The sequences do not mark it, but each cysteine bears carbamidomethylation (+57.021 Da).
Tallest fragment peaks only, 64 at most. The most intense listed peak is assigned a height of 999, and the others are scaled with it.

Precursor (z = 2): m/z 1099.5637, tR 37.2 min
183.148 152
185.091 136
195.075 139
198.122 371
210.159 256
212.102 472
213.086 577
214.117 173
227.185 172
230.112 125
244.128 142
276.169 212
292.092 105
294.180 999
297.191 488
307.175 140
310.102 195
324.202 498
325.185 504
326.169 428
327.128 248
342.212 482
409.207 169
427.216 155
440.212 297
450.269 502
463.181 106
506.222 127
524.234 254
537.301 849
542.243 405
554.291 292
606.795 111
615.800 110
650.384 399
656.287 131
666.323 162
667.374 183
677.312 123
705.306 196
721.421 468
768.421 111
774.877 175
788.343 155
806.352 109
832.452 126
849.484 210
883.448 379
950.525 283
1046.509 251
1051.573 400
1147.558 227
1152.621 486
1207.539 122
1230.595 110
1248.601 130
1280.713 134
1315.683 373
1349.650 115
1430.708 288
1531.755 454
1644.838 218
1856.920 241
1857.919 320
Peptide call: KVNPDLTDYTTTQALSGVFK (99%)
PTMs: none | Formula: C98H156N24O33 | Monoisotopic mass: 2197.1267 Da | Error: -6.3 ppm | Explained intensity: 81% | From protein: Hypothetical lipoprotein (Fjoh_2327, A5FHG9) | Position in protein: 189-208 | Protein's organism: Flavobacterium johnsoniae | Order not shown by the fragments: K1-N3, P4-D5, G17-V18, F19-K20
Identified fragments:
PD-CO internal 185.091
b2-H2O 210.159
NP internal 212.102
PD internal 213.086
VN internal 214.117
TQ internal 230.112
SGV internal 244.128
y2-H2O 276.169
y2 294.180
b3-H2O 324.202
b3-NH3 325.185
PDL internal 326.169
NPD internal 327.128
b3 342.212
PDLT internal 427.216
NPDL internal 440.212
y4 450.269
y5 537.301
PDLTD internal 542.243
b5 554.291
b11-H2O++ 615.800
y6 650.384
b12-H2O++ 666.323
b6 667.374
PDLTDY internal 705.306
y7 721.421
b7 768.421
b14++ 774.877
y8-NH3 832.452
y8 849.484
b8 883.448
y9 950.525
b9 1046.509
y10 1051.573
b10 1147.558
y11 1152.621
b11-H2O 1230.595
b11 1248.601
y12 1315.683
b12 1349.650
y13 1430.708
y14 1531.755
y15 1644.838
y17 1856.920
y17 M+1 1857.919

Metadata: Species: Flavobacterium johnsoniae UW101. Sample details: strain: UW101; material: soluble fraction; extract: SDS-PAGE gel bands, trypsin digest. The protease used was trypsin. The instrument in this experiment was Orbitrap Fusion Lumos.